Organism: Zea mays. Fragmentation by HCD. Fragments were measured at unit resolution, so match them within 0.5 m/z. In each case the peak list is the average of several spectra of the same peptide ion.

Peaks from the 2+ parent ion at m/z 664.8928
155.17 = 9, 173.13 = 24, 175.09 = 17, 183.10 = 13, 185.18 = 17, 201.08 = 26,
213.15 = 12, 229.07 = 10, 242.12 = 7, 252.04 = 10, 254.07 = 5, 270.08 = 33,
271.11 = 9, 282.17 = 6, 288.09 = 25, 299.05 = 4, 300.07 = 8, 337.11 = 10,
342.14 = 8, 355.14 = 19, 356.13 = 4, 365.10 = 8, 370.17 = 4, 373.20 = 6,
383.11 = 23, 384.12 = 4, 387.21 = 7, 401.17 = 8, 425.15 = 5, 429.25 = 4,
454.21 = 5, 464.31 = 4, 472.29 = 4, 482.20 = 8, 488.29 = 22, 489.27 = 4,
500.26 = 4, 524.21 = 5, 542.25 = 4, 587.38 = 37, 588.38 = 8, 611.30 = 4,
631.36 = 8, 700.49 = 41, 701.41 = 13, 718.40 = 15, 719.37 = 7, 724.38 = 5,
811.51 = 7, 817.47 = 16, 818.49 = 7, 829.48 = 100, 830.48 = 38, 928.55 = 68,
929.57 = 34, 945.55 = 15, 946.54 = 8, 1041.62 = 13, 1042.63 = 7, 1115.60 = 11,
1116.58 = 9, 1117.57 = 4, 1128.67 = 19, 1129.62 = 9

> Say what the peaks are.
175.09	y1 +R
387.21	y3 +VI
488.29	y4 +T
587.38	y5 +V
700.49	y6 +I
829.48	y7 +E
928.55	y8 +V
1041.62	y9 +L
1128.67	y10 +S
201.08	b2 +EA
401.17	b4 +SL
500.26	b5 +V
370.17	y3-NH3
811.51	y7-H2O
183.10	b2-H2O
383.11	b4-H2O
482.20	b5-H2O
611.30	b6-H2O
724.38	b7-H2O
173.13	a2
373.20	a4
472.29	a5
270.08	b3-H2O or y2-H2O
288.09	b3 or y2
489.27	y4+i
588.38	y5+i
701.41	y6+i
830.48	y7+i
929.57	y8+i
1042.63	y9+i
1129.62	y10+i

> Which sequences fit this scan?
EASLVEIVTVIR - firm

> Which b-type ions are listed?
b2, b4 and b5.

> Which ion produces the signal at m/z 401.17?
m/z 401.17 corresponds to b4, i.e. the first 4 residues (EASL), charge 1+.

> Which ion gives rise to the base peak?
The signal at m/z 829.48 corresponds to y7, namely the last 7 residues (EIVTVIR), charge 1+.